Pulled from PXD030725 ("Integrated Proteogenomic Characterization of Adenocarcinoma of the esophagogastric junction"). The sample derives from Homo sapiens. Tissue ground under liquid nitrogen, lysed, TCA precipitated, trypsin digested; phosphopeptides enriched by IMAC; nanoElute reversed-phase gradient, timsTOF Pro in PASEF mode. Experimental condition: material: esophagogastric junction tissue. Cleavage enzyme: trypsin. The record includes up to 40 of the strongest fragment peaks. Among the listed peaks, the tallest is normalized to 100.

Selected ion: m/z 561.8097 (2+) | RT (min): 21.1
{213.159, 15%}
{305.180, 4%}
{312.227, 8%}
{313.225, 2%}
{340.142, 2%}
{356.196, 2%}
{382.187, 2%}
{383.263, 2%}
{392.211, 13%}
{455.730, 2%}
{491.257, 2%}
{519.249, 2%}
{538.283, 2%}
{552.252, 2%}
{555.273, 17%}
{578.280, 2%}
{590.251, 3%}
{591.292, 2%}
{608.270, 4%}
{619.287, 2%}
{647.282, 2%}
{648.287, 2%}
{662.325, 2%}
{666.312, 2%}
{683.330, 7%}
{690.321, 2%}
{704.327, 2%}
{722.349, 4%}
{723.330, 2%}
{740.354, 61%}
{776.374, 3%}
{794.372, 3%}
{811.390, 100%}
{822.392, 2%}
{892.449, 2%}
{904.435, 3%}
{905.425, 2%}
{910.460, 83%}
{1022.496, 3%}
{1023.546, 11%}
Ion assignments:
305.180 → y3
392.211 → y4
555.273 → y5
683.330 → y6
740.354 → y7
811.390 → y8
910.460 → y9
455.730 → y9++
1023.546 → y10
213.159 → b2
312.227 → b3
383.263 → b4
666.312 → y6-NH3
722.349 → y7-H2O
723.330 → y7-NH3
794.372 → y8-NH3
892.449 → y9-H2O
Sequence: VLVAGQYSTGK
Estimated probability: 99%
Competing matches: none found
PTMs: none
Elemental formula: C50H83N13O16
Backbone bonds with an ion: 8 of 10
Termini: one end was not made by the enzyme